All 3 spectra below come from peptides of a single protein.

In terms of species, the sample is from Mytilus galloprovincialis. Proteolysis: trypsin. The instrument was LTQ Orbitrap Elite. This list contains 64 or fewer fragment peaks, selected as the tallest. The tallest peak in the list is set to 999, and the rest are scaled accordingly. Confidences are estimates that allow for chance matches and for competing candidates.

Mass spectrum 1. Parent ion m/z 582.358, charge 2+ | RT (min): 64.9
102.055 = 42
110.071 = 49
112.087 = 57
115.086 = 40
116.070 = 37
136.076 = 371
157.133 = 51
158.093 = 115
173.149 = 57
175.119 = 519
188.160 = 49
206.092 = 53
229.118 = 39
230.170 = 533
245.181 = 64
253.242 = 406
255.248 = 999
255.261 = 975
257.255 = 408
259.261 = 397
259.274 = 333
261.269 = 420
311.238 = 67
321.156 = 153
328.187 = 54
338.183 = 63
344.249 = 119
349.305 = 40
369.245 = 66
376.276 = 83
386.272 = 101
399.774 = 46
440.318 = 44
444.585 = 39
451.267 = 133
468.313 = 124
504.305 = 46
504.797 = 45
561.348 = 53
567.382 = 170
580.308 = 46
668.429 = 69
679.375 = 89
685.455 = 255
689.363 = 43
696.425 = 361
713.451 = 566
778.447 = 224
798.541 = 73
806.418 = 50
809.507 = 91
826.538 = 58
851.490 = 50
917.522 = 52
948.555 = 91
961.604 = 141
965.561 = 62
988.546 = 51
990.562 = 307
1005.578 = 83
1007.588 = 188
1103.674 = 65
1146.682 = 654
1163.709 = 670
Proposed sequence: (+229.16)-RVVEIYR [confident, 99%]
Peaks accounted for: 102.055 imm(E) | 112.087 imm(R-17) | 136.076 imm(Y) | 158.093 y1-17 | 175.119 y1 | 230.170 intact tag | 321.156 y2-17 | 328.187 int(VVE) | 338.183 y2 | 386.272 b1 | 451.267 y3 | 468.313 b2-17 | 567.382 b3-17 | 580.308 y4 | 679.375 y5 | 685.455 a4 | 696.425 b4-17 | 713.451 b4 | 778.447 y6 | 798.541 a5 | 809.507 b5-17 | 826.538 b5 | 1163.709 p

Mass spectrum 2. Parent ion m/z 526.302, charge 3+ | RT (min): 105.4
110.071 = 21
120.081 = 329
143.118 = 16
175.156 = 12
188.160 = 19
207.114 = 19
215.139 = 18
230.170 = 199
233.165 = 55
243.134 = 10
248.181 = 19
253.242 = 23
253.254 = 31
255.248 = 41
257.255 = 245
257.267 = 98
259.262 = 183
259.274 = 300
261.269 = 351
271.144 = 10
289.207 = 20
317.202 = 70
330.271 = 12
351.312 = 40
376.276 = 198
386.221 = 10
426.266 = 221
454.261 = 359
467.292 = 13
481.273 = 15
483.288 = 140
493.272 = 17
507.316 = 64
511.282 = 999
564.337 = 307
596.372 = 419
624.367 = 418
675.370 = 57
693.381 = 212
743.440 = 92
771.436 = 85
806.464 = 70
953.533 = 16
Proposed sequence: (+229.16)-SHGLFLEGMK(+229.16) [confident, 99%]
Peaks accounted for: 110.071 imm(H) | 120.081 imm(F) | 215.139 int(LE-28) | 230.170 intact tag | 243.134 int(LE) | 289.207 a1 | 317.202 b1 | 376.276 y1 | 386.221 b5(2+) | 426.266 a2 | 454.261 b2 | 483.288 a3 | 493.272 b3-18 | 507.316 y2 | 511.282 b3 | 564.337 y3 | 596.372 a4 | 624.367 b4 | 675.370 y4-18 | 693.381 y4 | 743.440 a5 | 771.436 b5 | 806.464 y5 | 953.533 y6

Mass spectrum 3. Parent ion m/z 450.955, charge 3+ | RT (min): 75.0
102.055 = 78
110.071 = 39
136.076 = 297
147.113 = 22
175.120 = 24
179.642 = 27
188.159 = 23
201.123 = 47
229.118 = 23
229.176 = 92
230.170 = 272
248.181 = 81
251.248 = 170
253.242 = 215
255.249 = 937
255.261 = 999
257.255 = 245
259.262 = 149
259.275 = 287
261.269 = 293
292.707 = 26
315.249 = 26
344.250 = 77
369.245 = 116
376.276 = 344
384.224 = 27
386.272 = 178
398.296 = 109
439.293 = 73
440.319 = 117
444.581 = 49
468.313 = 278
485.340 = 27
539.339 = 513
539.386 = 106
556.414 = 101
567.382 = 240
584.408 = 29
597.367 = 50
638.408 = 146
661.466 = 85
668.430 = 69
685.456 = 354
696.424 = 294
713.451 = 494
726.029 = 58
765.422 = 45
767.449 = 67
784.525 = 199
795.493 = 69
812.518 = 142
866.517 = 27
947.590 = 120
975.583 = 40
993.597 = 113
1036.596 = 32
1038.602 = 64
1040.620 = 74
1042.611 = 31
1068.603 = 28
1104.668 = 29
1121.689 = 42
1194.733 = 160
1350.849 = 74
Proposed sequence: (+229.16)-RVVEVYK(+229.16) [confident, 99%]
Peaks accounted for: 102.055 imm(E) | 136.076 imm(Y) | 230.170 intact tag | 292.707 b3(2+) | 376.276 y1 | 386.272 b1 | 468.313 b2-17 | 485.340 b2 | 539.339 y2 | 556.414 a3 | 567.382 b3-17 | 584.408 b3 | 638.408 y3 | 685.456 a4 | 696.424 b4-17 | 713.451 b4 | 767.449 y4 | 784.525 a5 | 795.493 b5-17 | 812.518 b5 | 866.517 y5 | 947.590 a6 | 975.583 b6 | 1350.849 p

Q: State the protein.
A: Uncharacterized protein (MGAL_10B083541, A0A8B6H0J3).

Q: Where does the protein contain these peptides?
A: RVVEIYR (284-290), SHGLFLEGMK (516-525), RVVEVYK (634-640).

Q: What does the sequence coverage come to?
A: In residues: 24 of 1259, or 2%.